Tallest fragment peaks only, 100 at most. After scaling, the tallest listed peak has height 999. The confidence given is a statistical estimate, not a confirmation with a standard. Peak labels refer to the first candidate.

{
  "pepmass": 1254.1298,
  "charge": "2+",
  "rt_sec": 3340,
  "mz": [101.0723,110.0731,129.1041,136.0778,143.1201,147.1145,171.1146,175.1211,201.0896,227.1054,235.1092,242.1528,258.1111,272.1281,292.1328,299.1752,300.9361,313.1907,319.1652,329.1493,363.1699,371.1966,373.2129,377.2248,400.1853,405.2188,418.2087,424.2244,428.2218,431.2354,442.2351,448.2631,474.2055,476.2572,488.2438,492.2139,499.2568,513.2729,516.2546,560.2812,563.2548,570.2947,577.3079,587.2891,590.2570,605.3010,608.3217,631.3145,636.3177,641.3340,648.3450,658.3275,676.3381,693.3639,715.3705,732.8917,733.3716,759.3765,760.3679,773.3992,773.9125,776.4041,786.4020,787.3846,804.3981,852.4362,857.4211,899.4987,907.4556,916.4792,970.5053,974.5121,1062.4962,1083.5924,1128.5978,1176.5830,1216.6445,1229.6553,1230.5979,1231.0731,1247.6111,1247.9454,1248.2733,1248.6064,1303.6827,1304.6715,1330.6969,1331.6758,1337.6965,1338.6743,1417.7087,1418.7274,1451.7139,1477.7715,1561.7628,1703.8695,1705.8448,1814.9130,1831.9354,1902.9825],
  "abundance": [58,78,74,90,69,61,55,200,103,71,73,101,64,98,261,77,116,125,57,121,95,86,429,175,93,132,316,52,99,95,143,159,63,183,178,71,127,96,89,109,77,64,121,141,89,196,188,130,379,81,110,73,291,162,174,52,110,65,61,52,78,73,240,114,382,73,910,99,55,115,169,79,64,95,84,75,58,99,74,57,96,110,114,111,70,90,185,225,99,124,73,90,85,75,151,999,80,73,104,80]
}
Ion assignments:
101.07,Imm-Q
129.10,y1-18
136.08,Imm-Y
147.11,y1
235.11,b2
242.15,int(AGL)
272.13,int(AEA)
292.13,b3
313.19,int(QLA)
329.15,int(EAQ)
371.20,int(GLAE)
373.21,y3
377.22,a4
400.19,int(AEAQ)
405.22,b4
448.26,a5
476.26,b5
488.24,y4
577.31,a6
587.29,b6-18
605.30,b6
648.35,a7
658.33,b7-18
676.34,b7
715.37,y6
776.40,a8
786.40,y7
804.40,b8
852.44,y15^2+
899.50,y8
907.46,y16-18^2+
916.48,y16^2+
1128.60,y10
1229.66,y11
1330.70,y12
1477.77,y13
1703.87,y15
1814.91,y16-17
1831.94,y16
1902.98,y17
Shortlist: {"YAGLAEAQPEFTTTQLANLDPEK": "99%"}
PTMs: none
Molecular formula: C111H171N27O39
Monoisotopic mass: 2506.2227 Da
Precursor mass error: +8.9 ppm
Explained intensity: 47%
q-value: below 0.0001
Order taken from the database: Y1-A2, P9-E10, T14-Q15, N18-L19, P21-E22
Apparently also in the isolation window: AVQEAHPDVDIYTGSLDDGLDKNGYIIPGLGDAGDR (3+), giving b2 171.11, y1 175.12, b3 299.18, y4 418.21, b4 428.22, b5 499.26, y6 590.26, b6 636.32, b7 733.37, y8 760.37, y9 857.42, y10 970.51, b10 1062.50, y11 1083.59, y13 1303.68

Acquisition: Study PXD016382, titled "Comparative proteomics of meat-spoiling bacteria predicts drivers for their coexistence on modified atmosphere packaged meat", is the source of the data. Conditions of this sample: material: bacterial cells; medium: meat simulation medium; time: exponential growth phase. For digestion, trypsin was used. The instrument in this experiment was Q Exactive HF-X; ions were fragmented by HCD.